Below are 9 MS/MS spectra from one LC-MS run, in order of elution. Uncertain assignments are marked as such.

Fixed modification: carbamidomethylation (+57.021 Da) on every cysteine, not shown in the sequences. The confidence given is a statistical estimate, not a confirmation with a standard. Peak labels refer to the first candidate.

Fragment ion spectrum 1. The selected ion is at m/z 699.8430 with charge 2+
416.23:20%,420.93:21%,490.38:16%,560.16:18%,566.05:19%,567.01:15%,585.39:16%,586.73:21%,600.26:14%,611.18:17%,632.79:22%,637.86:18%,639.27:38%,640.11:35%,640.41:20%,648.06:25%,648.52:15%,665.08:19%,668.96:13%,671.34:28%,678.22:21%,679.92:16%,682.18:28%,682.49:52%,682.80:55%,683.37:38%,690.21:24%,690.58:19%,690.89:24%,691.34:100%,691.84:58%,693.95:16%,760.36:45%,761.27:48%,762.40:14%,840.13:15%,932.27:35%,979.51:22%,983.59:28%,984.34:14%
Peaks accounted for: y3 +LQR (416.23), y6 +TNE (760.36), y8 +GD (932.27), b5 (639.27), parent-H2O^2+ (690.89)
Candidate peptides:
- YFRGDTNELQR: 90%
Chemical formula: C60H91N19O20; Precursor neutral mass: 1397.671 Da; Order not fixed by the main ion series: Y1-R3, G4-D5, T6-E8, L9-R11

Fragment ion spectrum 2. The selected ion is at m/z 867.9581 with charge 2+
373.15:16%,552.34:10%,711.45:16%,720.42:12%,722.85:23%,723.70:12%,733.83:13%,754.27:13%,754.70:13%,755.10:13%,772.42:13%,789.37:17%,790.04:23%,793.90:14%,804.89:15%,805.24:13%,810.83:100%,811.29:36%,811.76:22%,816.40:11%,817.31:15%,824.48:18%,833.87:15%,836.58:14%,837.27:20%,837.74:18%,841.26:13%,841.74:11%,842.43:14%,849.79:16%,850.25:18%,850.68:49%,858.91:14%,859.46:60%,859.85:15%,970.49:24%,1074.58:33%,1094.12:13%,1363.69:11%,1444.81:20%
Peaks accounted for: y3 +PEK (373.15), y8 (970.49), a5 (552.34), parent-H2O^2+ (858.91)
Candidate peptides:
- YIGVFGKPENEKPEK: 55%
- LAANKNTEGMQVFRR: 15%
- other: 30%
More than one peptide fits the precursor and some of the fragments.
Precursor neutral mass: 1733.902 Da

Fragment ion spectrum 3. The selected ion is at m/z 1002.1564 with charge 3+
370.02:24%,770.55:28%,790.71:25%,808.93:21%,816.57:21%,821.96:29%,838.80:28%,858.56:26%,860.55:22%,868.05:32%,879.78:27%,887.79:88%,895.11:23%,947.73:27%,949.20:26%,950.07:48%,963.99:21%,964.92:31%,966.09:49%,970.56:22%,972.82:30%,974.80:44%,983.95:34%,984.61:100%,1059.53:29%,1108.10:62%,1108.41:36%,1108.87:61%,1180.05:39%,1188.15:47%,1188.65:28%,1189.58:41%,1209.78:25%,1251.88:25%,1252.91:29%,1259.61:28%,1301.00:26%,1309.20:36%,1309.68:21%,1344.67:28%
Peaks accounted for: y17^2+ (895.11), y20^2+ +TID (1059.53), y21^2+ +P (1108.10), y22^2+ +C (1188.15), y23^2+ +Q (1251.88), y24^2+ +N (1309.20), y25^2+ +A (1344.67), b25^3+ (868.05)
Candidate peptides:
- GTGTANQCPTIDGGSETFSFKPGKYAGKK: 90%
Chemical formula: C130H202N36O44S; Species: Arabidopsis thaliana; Precursor neutral mass: 3003.447 Da; Order not fixed by the main ion series: G1-T4, T10-D12, G13-Y25, A26-K29

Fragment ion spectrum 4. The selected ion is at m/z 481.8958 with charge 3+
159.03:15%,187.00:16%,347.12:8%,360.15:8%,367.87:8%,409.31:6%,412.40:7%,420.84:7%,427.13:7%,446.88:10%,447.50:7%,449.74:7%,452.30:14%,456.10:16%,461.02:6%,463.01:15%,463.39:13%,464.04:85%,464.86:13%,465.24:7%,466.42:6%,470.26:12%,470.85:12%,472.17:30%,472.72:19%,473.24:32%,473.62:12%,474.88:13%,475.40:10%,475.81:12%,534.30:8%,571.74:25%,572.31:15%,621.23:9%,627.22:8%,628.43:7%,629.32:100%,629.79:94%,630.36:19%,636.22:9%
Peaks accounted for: y3 +VNK (360.15), y4 +L (473.24), y8^2+ (474.88), y10^2+ +GH (571.74), y11^2+ +D (629.32), b2 +DA (187.00), a2 (159.03)
Candidate peptides:
- DADGHPCFALVNK: 90%
Chemical formula: C62H94N18O20S; Precursor neutral mass: 1442.666 Da; Order not fixed by the main ion series: D1-A2, G4-H5, P6-A9, V11-K13

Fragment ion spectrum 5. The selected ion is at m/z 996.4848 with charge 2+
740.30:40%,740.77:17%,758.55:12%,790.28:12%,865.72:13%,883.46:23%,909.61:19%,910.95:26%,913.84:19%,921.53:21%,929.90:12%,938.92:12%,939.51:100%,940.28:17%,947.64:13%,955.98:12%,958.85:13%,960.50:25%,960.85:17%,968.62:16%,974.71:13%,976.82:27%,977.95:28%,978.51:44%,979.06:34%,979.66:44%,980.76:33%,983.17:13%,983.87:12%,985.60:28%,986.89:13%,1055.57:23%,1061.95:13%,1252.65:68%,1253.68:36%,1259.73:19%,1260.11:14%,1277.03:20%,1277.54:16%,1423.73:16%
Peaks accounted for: y11 (1252.65), b7 (740.30), y11 isotope (1253.68)
Candidate peptides:
- TAHEMGIPCVAVYSTIDK: 60%
- other: 40%
Precursor neutral mass: 1990.955 Da

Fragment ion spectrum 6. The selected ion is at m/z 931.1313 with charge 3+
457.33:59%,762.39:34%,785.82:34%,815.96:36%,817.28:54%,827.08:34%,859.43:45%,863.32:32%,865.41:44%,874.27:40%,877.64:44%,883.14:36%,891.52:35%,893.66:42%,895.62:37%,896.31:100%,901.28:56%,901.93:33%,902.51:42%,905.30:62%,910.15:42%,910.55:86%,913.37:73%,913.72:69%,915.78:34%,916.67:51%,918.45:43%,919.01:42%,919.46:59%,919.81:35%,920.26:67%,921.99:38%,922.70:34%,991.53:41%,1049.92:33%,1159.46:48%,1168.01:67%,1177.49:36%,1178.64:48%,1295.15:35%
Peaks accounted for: y5 (457.33), y8 +SAF (762.39), y9 +T (863.32), y10 +G (920.26), y11 +A (991.53), y13 +DA (1177.49), y24^2+ (1178.64), b17^2+ (865.41), b18^2+ +A (901.28), b24^2+ (1168.01)
Candidate peptides:
- SGPPPGFTGAKQNEFVDAAGTSAFPGVGK: 90%
Chemical formula: C125H187N33O40; Precursor neutral mass: 2790.372 Da; Order not fixed by the main ion series: S1-P5, G6-V16, S22-F24, P25-K29

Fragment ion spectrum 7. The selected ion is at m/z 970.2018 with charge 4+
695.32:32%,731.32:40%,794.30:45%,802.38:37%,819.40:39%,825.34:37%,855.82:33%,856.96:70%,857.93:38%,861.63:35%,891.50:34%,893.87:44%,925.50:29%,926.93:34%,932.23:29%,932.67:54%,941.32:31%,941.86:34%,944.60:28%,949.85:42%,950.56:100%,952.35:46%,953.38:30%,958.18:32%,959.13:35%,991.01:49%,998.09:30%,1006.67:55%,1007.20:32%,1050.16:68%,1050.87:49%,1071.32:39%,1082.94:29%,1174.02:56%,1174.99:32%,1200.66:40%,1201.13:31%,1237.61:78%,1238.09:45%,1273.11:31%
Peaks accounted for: y6 (731.32), y17^2+ (949.85), y18^2+ +I (1006.67), b20^2+ (1082.94)
Candidate peptides:
- TLMM[Oxidation]SLQDDDQNAGTTQIIAKPTPNDDDTPFQPSR: 30%
- TLM[Oxidation]MSLQDDDQNAGTTQIIAKPTPNDDDTPFQPSR: 30%
- other: 40%
The site of the modification is ambiguous.
Precursor neutral mass: 3876.778 Da

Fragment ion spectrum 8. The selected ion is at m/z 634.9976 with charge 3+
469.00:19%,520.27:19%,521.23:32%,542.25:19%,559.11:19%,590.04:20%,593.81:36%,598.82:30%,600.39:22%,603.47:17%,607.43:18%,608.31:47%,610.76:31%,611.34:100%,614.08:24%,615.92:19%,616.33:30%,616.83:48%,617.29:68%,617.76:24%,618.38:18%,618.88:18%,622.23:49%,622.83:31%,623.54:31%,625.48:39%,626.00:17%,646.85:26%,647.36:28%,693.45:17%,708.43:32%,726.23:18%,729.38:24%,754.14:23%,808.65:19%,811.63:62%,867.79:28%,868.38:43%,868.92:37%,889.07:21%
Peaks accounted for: y5 (607.43), y6 +T (708.43), y11^2+ (646.85), y13^2+ +DV (754.14), y14^2+ +D (811.63), y15^2+ +I (868.38), b6 (611.34), b11^2+ (598.82)
Candidate peptides:
- APIDDVIDRVTTMGFPR: 90%
Chemical formula: C83H135N23O26S; Precursor neutral mass: 1901.971 Da; Order not fixed by the main ion series: A1-P2, D5-V6, I7-T11, M13-R17

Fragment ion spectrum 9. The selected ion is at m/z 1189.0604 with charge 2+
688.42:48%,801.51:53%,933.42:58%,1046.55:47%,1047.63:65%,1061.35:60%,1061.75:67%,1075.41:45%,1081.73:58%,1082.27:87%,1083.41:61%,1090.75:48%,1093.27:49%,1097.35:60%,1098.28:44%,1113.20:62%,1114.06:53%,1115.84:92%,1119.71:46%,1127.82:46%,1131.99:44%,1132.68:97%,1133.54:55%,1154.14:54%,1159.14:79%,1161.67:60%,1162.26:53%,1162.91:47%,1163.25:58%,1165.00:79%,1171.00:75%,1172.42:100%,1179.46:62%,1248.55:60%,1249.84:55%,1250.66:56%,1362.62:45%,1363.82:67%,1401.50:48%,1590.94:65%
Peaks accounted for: y6 (688.42), y7 +I (801.51), y9 +EM (1061.75), y12 +TTV (1362.62)
Candidate peptides:
- VEVNAEDEETTVEMILEEAAR: 90%
Chemical formula: C98H161N25O41S; Precursor neutral mass: 2376.106 Da; Order not fixed by the main ion series: V1-E9, T10-V12, E13-M14, L16-R21

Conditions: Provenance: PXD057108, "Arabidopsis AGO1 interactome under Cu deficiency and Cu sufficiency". In terms of species, the sample is from Arabidopsis thaliana. Recorded for this sample: strain: Col-0; material: seedlings; time: 12 days growth; extract: Strep-Tactin affinity purification of TST-AGO1 complexes. enzyme=trypsin. MS/MS on Orbitrap Fusion, fragmentation by CID. Low-resolution MS/MS; allow 0.5 m/z on fragment masses.